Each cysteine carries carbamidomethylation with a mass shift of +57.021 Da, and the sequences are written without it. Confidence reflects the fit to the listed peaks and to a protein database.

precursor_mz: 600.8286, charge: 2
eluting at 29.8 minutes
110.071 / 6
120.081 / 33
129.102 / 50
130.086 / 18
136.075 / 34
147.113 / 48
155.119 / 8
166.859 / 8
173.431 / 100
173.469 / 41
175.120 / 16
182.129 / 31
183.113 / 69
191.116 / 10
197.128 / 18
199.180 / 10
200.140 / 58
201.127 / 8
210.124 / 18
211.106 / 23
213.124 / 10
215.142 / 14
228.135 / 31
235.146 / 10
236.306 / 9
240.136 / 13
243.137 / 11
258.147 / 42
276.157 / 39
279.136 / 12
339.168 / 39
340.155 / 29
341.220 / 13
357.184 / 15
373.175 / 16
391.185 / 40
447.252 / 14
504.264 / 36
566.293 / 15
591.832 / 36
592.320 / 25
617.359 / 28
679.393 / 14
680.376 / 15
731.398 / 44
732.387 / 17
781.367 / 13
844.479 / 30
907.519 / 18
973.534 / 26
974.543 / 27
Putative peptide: QVELNLLDEK (99%)
Precursor error: +2.4 ppm
Intensity explained: 61%
Cleavages seen: 8 of 9
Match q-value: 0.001
Source protein: Receptor family ligand-binding protein (HMPREF0397_0475, D5RB90)
Species: Fusobacterium nucleatum
Neutral mass: 1199.643 Da
Residues the ladder does not order: Q1-V2
Ions assigned:
110.071 / 6 none
120.081 / 33 none
129.102 / 50 y_1-H2O
130.086 / 18 y_1-NH3
136.075 / 34 none
147.113 / 48 y_1
155.119 / 8 none
166.859 / 8 none
173.431 / 100 none
173.469 / 41 none
175.120 / 16 none
182.129 / 31 none
183.113 / 69 none
191.116 / 10 none
197.128 / 18 none
199.180 / 10 none
200.140 / 58 a_2
201.127 / 8 none
210.124 / 18 b_2-H2O
211.106 / 23 b_2-NH3
213.124 / 10 none
215.142 / 14 int EL-CO
228.135 / 31 b_2
235.146 / 10 none
236.306 / 9 none
240.136 / 13 none
243.137 / 11 int EL
258.147 / 42 y_2-H2O
276.157 / 39 y_2
279.136 / 12 none
339.168 / 39 b_3-H2O
340.155 / 29 b_3-NH3
341.220 / 13 int LNL
357.184 / 15 b_3
373.175 / 16 y_3-H2O
391.185 / 40 y_3
447.252 / 14 none
504.264 / 36 y_4
566.293 / 15 b_5-H2O
591.832 / 36 precursor-H2O^2
592.320 / 25 precursor-NH3^2
617.359 / 28 y_5
679.393 / 14 b_6-H2O
680.376 / 15 b_6-NH3
731.398 / 44 y_6
732.387 / 17 none
781.367 / 13 none
844.479 / 30 y_7
907.519 / 18 none
973.534 / 26 y_8
974.543 / 27 y_8 isotope

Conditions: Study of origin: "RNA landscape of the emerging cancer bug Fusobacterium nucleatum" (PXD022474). In terms of species, the sample is from Fusobacterium nucleatum subsp. nucleatum ATCC 23726. enzyme=trypsin. Instrument used: Orbitrap Fusion. Fragmentation used: HCD.